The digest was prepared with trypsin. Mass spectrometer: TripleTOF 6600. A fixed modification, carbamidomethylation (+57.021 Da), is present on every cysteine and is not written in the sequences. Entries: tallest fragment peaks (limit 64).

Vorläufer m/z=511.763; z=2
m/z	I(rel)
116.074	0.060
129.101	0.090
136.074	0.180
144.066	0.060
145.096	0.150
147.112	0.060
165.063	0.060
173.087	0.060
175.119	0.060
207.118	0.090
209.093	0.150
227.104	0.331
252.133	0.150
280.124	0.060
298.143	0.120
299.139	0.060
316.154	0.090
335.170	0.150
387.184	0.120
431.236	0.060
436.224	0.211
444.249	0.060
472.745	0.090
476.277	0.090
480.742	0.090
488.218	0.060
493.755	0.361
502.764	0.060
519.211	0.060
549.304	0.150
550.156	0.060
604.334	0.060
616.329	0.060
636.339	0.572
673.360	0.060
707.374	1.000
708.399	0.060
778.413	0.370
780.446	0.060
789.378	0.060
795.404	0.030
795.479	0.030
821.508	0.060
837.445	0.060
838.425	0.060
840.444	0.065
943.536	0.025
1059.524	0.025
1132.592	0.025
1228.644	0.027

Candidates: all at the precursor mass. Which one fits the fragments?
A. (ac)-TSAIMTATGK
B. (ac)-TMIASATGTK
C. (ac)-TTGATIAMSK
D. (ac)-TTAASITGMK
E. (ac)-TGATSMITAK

Which one? D, (ac)-TTAASITGMK. Ion matches (b and y): 2 for A, 2 for B, 6 for C, 10 for D and 2 for E.

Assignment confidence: 99%
Peak assignments:
147.11,y1
335.17,y3
436.22,y4
549.30,y5
636.34,y6
707.37,y7
778.41,y8
144.07,b1
316.15,b3
387.18,b4
129.10,y1-18
431.24,y9-18(2+)
227.10,b2-18
298.14,b3-18
502.76,prec-18(2+)